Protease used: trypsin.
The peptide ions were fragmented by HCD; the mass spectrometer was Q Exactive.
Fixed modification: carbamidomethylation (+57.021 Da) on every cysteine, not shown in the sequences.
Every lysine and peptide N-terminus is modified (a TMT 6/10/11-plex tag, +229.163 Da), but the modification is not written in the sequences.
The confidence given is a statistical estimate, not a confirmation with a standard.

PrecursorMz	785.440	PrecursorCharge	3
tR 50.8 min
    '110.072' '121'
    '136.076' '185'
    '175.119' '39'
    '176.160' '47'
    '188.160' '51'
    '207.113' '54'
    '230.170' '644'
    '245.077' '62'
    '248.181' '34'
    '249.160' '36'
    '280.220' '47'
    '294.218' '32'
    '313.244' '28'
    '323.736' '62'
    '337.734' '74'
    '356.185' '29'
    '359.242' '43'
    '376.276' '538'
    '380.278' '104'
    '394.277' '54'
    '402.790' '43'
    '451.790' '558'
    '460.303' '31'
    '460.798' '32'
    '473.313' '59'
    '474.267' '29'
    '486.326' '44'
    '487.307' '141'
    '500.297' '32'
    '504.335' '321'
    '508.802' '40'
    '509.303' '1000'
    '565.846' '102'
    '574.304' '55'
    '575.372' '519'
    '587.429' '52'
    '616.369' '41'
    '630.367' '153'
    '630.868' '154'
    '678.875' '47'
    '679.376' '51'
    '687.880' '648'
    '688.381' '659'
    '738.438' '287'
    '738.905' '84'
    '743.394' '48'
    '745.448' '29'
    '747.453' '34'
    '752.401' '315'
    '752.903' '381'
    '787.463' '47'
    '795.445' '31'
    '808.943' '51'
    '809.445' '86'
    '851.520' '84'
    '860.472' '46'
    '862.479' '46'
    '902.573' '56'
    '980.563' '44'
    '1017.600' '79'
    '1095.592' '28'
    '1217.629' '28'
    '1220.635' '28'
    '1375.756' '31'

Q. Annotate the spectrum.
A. {"376.276": "y1 +K", "504.335": "y2 +Q", "575.372": "y3 +A", "738.438": "y4 +Y", "851.520": "y5 +L", "980.563": "y6 +E", "1095.592": "y7 +D", "587.429": "b1 +K", "294.218": "b1 2+", "337.734": "b2 2+ +S", "394.277": "b3 2+ +I", "902.573": "b4 +D", "451.790": "b4 2+", "1017.600": "b5 +D", "509.303": "b5 2+", "565.846": "b6 2+ +L", "630.367": "b7 2+ +E", "687.880": "b8 2+ +D", "752.401": "b9 2+ +E", "808.943": "b10 2+ +L", "486.326": "y2-H2O", "487.307": "y2-NH3", "500.297": "b5-H2O 2+", "678.875": "b8-H2O 2+", "743.394": "b9-H2O 2+", "245.077": "internal ED", "136.076": "imm Y", "230.170": "intact tag", "630.868": "b7 2+ M+1", "679.376": "b8-H2O 2+ M+1", "688.381": "b8 2+ M+1", "752.903": "b9 2+ M+1", "809.445": "b10 2+ M+1"}

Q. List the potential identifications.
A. KSIDDLEDELYAQK
Confidence: 99%

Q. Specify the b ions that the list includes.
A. b1, b2, b3, b4, b5, b6, b7, b8, b9 and b10.

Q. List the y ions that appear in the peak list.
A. y1, y2, y3, y4, y5, y6 and y7.